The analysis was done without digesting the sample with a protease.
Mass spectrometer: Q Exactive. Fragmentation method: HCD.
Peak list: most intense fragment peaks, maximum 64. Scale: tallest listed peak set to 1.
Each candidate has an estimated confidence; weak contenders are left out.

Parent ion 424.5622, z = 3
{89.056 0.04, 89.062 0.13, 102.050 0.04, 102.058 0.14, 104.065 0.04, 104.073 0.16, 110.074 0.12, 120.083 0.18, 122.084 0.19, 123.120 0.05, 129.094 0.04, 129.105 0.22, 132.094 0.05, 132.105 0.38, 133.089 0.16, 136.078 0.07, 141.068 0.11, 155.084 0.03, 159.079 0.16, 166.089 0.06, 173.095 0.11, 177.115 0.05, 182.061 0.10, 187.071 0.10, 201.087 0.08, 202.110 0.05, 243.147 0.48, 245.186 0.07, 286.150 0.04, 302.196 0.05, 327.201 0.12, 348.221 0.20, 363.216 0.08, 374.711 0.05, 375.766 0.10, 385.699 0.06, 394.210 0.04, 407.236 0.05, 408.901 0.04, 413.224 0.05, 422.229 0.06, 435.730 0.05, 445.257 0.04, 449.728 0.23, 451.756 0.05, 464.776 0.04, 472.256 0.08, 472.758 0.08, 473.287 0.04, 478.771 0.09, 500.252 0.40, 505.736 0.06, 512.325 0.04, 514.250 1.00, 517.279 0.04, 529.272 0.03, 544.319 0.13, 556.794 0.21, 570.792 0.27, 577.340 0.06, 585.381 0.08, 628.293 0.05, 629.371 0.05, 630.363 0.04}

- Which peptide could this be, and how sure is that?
  - REVDRNQELL (0.99)

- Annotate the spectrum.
  y2 = 245.19, b2 = 286.15, b4 = 500.25, b6^2 = 385.70, b7^2 = 449.73, b8^2 = 514.25, b9^2 = 570.79, b8-17^2 = 505.74

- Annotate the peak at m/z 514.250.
  The peak at m/z 514.250 is assigned to b8^2, which represents the first 8 residues (REVDRNQE), charge 2+.

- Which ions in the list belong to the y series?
  y2.

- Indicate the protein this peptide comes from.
  Mitotic spindle assembly checkpoint protein MAD1 (MAD1L1, Q9Y6D9), residues 98 to 107.